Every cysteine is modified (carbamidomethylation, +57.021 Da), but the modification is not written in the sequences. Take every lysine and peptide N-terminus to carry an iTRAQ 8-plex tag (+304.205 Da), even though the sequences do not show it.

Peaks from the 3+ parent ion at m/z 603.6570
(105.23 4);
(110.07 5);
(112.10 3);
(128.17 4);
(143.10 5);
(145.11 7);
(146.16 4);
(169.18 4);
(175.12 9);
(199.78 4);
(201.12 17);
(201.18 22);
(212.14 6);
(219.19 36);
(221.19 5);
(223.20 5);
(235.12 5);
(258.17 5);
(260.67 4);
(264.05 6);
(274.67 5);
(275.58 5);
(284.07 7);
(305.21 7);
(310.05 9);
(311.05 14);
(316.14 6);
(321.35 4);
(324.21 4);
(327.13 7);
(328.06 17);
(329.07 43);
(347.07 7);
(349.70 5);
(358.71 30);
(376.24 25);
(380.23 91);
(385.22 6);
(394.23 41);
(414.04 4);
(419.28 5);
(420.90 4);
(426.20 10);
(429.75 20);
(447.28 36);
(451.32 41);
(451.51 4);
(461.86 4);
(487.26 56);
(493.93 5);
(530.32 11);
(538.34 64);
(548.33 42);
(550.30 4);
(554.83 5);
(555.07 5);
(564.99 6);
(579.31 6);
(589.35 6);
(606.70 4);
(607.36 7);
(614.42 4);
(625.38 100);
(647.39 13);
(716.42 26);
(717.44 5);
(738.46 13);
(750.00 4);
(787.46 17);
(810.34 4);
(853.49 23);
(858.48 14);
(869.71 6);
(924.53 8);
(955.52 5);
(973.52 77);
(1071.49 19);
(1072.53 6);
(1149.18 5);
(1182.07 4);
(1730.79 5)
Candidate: AATVS[+79.9663]AADLSSK (firm)
Calculated mass: 1807.9542 Da
Matched intensity: 48%
Cleavages seen: 10 of 11
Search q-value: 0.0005
Source protein: Uncharacterized protein (PTTT1_LOCUS18849, A0A8J9X1U0)
Residues: 75-86
Species: Phaeodactylum tricornutum
Residues whose order the peaks leave open: S5-A6
Peak labels: 451.32 = y1 +K; 538.34 = y2 +S; 625.38 = y3 +S; 738.46 = y4 +L; 853.49 = y5 +D; 924.53 = y6 +A; 376.24 = b1 +A; 447.28 = b2 +A; 548.33 = b3 +T; 647.39 = b4 +V; 1071.49 = b8; 260.67 = y2-18^2; 607.36 = y3-18; 530.32 = b3-18; 716.42 = b5-98; 787.46 = b6-98; 858.48 = b7-98; 973.52 = b8-98; 419.28 = a2; 201.12 = int. TV; 316.14 = int. DLS; 305.21 = whole tag

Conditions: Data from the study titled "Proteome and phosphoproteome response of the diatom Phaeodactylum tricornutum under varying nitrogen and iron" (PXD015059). The analysed material came from Phaeodactylum tricornutum. Recorded for this sample: material: cells. Enzymatic digestion was performed using trypsin. Measured on LTQ Orbitrap Velos.